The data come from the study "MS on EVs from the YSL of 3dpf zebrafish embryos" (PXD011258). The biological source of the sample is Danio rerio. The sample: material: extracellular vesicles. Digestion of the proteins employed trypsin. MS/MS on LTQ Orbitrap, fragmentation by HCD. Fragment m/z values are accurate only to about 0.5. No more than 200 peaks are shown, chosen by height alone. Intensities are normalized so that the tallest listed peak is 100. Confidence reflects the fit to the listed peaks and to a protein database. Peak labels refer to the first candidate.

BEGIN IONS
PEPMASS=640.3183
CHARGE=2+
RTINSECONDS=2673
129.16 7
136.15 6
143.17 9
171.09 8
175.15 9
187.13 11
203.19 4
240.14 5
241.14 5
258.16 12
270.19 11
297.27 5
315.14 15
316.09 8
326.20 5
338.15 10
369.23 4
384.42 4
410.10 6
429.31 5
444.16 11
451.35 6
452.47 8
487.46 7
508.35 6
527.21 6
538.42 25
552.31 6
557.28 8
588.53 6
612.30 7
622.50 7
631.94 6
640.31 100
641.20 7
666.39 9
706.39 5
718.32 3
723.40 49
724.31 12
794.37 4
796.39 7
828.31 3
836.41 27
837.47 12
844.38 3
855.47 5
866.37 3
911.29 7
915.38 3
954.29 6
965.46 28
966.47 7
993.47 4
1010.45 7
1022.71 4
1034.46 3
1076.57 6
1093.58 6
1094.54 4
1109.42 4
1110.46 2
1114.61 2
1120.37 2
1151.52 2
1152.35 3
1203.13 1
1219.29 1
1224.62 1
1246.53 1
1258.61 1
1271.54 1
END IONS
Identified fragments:
723.40,y6
965.46,y8
836.41,y7
538.42,y9-H2O²⁺
315.14,b3
724.31,y6+i
837.47,y7+i
444.16,b4
187.13,b2
338.15,y2
175.15,y1
666.39,y5
557.28,b5
966.47,y8+i
1076.57,y9-NH3
136.15,immonium Y
1093.58,y9
451.35,y3
552.31,y4
706.39,y6-NH3
1094.54,y9+i
Candidate sequences:
1. GEQELGNTIYR (confidence 0.99)
Modifications: none; Chemical formula: C54H86N16O20; Monoisotopic mass: 1278.6204 Da; Matched intensity: 44%; Backbone bonds with an ion: 9 of 10; Observed mass: 1278.622 Da